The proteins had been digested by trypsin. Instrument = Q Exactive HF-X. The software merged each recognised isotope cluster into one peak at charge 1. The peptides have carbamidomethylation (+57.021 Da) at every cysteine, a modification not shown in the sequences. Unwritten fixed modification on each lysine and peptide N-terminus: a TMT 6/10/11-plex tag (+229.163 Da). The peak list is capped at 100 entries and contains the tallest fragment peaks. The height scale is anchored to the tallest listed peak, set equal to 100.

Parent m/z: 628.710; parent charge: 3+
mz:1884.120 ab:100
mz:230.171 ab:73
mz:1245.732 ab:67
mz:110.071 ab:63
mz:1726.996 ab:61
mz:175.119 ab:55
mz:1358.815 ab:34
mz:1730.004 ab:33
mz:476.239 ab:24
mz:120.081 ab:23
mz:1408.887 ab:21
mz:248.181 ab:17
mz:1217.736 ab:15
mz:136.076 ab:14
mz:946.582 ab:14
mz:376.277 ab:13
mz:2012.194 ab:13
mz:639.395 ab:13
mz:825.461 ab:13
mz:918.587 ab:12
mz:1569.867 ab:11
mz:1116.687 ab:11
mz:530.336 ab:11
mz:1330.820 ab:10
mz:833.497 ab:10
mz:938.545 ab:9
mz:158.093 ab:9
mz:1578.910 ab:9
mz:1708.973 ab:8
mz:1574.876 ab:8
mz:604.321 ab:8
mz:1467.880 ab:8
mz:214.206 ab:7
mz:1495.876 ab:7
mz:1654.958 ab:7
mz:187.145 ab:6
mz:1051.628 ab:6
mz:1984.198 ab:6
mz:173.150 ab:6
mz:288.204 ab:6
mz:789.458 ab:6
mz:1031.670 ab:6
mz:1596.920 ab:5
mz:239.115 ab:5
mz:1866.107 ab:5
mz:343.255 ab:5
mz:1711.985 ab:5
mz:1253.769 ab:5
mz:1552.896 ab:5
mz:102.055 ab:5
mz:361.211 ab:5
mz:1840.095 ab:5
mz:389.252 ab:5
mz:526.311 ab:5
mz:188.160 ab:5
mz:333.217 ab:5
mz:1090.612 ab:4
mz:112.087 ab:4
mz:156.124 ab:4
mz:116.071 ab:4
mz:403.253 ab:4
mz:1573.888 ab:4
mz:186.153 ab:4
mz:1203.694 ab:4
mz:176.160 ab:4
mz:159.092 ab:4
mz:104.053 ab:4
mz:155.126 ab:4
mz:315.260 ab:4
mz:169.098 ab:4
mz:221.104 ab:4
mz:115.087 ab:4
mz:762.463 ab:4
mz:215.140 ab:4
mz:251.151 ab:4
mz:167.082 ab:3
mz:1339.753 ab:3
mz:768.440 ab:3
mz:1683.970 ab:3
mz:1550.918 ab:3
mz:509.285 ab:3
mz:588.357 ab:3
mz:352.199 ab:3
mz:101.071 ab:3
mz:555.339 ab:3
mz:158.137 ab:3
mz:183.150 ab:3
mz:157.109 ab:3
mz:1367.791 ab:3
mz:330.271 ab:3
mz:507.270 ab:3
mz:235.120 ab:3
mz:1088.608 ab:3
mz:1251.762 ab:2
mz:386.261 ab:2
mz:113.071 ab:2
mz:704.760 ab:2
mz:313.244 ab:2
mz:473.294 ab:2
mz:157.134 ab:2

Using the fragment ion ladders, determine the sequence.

The precursor appears at m/z 628.710 with charge 3+; its neutral mass is 1883.108 Da.

From a start of water plus a proton (19.018), the y ions read from the C-terminal end:
y1 175.119: +156.101 = R
y2 288.204: +113.085 = L/I
y3 389.252: +101.048 = T
y4 526.311: +137.059 = H
y5 639.395: +113.084 = L/I
y6 768.440: +129.045 = E
y7 825.461: +57.021 = G
y8 938.545: +113.084 = L/I
y9 1051.628: +113.083 = L/I
y10 1408.887: +357.259 = K(+229.16)
The gap from the last y ion to the whole peptide (MH+) is 475.23, which corresponds to a gap that could be D + M, after taking off the terminal +229.16

b series, reading in from the N-terminus, initial value a proton (1.007):
b1 361.211: +360.204 = M with the terminal +229.16
b2 476.239: +115.028 = D
b3 833.497: +357.258 = K(+229.16)
b4 946.582: +113.085 = L/I
b6 1116.687: +170.105 = a gap that could be A + V, or G + L/I
b7 1245.732: +129.045 = E
b8 1358.815: +113.083 = L/I
b9 1495.876: +137.061 = H
b10 1596.920: +101.044 = T
Step from the final b ion to the whole peptide (MH+ - H2O): 269.18 = a gap that could be L/I + R

Sequence matched: MDKLLGELHTLR (theoretical mass 1883.107 Da). These steps cannot tell L from I.

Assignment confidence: 99%
Annotated peaks: 1884.120 (p), 230.171 (tag ion), 1245.732 (b7), 110.071 (imm H), 175.119 (y1), 1358.815 (b8), 476.239 (b2), 1408.887 (y10), 1217.736 (a7), 946.582 (b4), 639.395 (y5), 825.461 (y7), 918.587 (a4), 1116.687 (b6), 530.336 (b5(2+)), 1330.820 (a8), 833.497 (b3), 938.545 (y8), 158.093 (y1-NH3), 1578.910 (b10-H2O), 1467.880 (a9), 1495.876 (b9), 1051.628 (y9), 288.204 (y2), 1596.920 (b10), 102.055 (imm E), 361.211 (b1), 389.252 (y3), 526.311 (y4), 333.217 (a1), 112.087 (imm R-NH3), 104.053 (imm M), 762.463 (y11(2+)), 768.440 (y6), 509.285 (y4-NH3), 352.199 (int. LHT), 157.109 (y1-H2O)